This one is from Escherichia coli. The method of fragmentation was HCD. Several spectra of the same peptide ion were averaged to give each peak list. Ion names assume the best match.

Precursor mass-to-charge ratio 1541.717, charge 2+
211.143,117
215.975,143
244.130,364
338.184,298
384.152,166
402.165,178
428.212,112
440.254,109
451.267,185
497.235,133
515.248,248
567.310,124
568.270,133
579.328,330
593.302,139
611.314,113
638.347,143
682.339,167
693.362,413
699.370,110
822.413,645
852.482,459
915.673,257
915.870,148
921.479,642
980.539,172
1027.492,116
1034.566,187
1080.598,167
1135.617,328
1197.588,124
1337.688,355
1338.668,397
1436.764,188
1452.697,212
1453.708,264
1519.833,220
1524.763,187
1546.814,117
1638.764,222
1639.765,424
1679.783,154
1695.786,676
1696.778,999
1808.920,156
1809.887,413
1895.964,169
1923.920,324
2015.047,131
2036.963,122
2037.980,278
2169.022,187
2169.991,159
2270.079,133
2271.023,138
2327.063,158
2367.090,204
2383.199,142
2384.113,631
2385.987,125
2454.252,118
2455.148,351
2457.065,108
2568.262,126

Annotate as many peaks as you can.
1696.778 = y16+i | 1695.786 = y16 | 822.413 = y7 | 921.479 = y8 | 2384.113 = y23 | 1639.765 = y15+i | 693.362 = y6 | 1337.688 = y12 | 2455.148 = y24 | 579.328 = y5 | 1135.617 = y10 | 1923.920 = y18 | 338.184 = y2 | 2037.980 = y19 | 1453.708 = y13+i | 515.248 = b5 | 1638.764 = y15 | 1452.697 = y13 | 2367.090 = y23-NH3 | 2169.022 = y20 | 1034.566 = y9 | 451.267 = y3 | 402.165 = b4 | 682.339 = b7-NH3 | 384.152 = b4-H2O | 2169.991 = y20+i | 2327.063 = y22 | 1808.920 = y17 | 497.235 = b5-H2O | 2270.079 = y21 | 2568.262 = y25 | 1027.492 = b11-H2O | 611.314 = b6-NH3 | 699.370 = b7

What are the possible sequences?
{"ANDTLLAGGTMNN[Deamidated]LGGEDSDTIVENGAIYR": "85%", "ANDTLLAGGTMN[Deamidated]NLGGEDSDTIVENGAIYR": "15%"}

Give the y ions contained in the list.
y2, y3, y5, y6, y7, y8, y9, y10, y12, y13, y15, y16, y17, y18, y19, y20, y21, y22, y23, y24 and y25.

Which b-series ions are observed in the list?
b4, b5 and b7.

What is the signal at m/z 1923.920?
The peak at m/z 1923.920 comes from y18, that is, the last 18 residues (NLGGEDSDTIVENGAIYR), charge 1+.